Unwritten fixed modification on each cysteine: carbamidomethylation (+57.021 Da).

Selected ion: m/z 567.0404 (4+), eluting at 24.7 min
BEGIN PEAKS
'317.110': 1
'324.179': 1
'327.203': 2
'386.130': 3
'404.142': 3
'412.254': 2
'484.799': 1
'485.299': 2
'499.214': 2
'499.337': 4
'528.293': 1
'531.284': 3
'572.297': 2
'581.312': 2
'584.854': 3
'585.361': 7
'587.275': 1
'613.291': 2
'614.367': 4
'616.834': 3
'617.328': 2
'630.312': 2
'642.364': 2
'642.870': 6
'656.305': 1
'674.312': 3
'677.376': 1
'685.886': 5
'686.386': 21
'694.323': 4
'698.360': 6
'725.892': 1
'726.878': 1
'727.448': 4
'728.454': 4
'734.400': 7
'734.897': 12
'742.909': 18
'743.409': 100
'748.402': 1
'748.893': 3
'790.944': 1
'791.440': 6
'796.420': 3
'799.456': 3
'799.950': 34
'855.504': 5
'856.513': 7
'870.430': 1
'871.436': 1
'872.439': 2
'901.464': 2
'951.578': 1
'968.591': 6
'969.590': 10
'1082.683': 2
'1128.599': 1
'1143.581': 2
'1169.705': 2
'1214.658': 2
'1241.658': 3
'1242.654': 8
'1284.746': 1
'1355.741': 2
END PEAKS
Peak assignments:
412.254,y4
531.284,y14+++
572.297,y10-H2O++
581.312,y10++
587.275,b6
616.834,y11++
656.305,b7-H2O
674.312,b7
686.386,y6
698.360,y12++
796.420,y14++
870.430,b9
871.436,b9 13C
901.464,y8
1214.658,y11-H2O
Best match: TKGDGQSPVYAFLSQHHPAPK
Reliability: 90%
Also possible: none in contention
Modifications: none | Calculated mass: 2264.1338 Da | Precursor error: -0.6 ppm | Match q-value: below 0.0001
Probably co-isolated: VLNSDSILQIDRVPK, charge 3, m/z 566.32; its peaks: b3 327.203, y4 499.337, y5 614.367, y6 727.448, y7 855.504, y8 968.591

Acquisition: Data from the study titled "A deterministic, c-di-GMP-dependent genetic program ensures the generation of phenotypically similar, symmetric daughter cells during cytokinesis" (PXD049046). Sample: Myxococcus xanthus. Recorded for this sample: material: cells; treatment: biotin 100 µM and cephalexin 35 µg/ml; time: 4 h; medium: 1% CTT liquid medium; extract: streptavidin enrichment of biotinylated proteins, on-bead tryptic digest. Enzymatic digestion was performed using trypsin. The peptide ions were fragmented by HCD; the mass spectrometer was Orbitrap Exploris 480.